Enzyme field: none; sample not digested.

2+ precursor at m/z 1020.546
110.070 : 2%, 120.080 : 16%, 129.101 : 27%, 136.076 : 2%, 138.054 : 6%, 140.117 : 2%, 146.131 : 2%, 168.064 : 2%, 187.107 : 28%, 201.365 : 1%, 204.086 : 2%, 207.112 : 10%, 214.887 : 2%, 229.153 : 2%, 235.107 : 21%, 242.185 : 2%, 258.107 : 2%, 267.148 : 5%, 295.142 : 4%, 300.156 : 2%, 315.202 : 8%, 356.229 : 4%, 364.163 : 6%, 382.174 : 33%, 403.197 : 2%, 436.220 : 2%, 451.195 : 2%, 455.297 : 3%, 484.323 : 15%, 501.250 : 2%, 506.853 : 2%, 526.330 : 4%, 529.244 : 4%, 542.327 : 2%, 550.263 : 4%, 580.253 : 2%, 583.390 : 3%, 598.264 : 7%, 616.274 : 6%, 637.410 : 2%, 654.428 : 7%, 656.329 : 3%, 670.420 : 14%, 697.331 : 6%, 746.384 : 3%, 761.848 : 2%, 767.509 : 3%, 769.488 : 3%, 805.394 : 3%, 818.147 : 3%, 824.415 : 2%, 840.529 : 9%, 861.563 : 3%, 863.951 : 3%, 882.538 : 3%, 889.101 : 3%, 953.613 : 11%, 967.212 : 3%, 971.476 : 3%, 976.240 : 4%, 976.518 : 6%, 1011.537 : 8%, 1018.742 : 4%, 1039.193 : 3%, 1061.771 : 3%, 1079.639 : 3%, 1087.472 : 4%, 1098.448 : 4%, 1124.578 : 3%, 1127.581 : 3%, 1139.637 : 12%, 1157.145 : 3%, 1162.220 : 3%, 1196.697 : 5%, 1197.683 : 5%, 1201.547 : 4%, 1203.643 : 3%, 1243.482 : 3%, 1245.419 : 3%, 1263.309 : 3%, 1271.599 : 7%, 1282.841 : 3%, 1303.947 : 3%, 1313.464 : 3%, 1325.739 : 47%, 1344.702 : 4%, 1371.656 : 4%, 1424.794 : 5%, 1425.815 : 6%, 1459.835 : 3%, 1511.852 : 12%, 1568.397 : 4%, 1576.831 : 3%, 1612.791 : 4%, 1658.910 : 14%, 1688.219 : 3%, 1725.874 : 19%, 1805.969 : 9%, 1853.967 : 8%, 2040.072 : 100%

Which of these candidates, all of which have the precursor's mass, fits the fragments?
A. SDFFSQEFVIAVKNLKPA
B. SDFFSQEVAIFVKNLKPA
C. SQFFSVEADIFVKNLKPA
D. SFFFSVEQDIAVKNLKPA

SFFFSVEQDIAVKNLKPA, option D.

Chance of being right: 0.99
Peak annotations: 120.080 imm F; 187.107 y2; 207.112 a2; 235.107 b2; 242.185 int. LK; 258.107 int. EQ; 267.148 int. FF-CO; 295.142 int. FF; 300.156 int. DIA; 315.202 y3; 356.229 int. KNL; 364.163 b3-H2O; 382.174 b3; 455.297 int. VKNL; 484.323 int. KNLK; 501.250 a4; 529.244 b4; 542.327 y5; 598.264 b5-H2O; 616.274 b5; 670.420 y6; 697.331 b6-H2O; 769.488 y7; 840.529 y8; 953.613 y9; 1011.537 prec-H2O++; 1087.472 b9; 1196.697 y11; 1271.599 b11; 1325.739 y12; 1424.794 y13; 1511.852 y14; 1612.791 b14; 1658.910 y15; 1725.874 b15; 1805.969 y16; 1853.967 b16; 2040.072 prec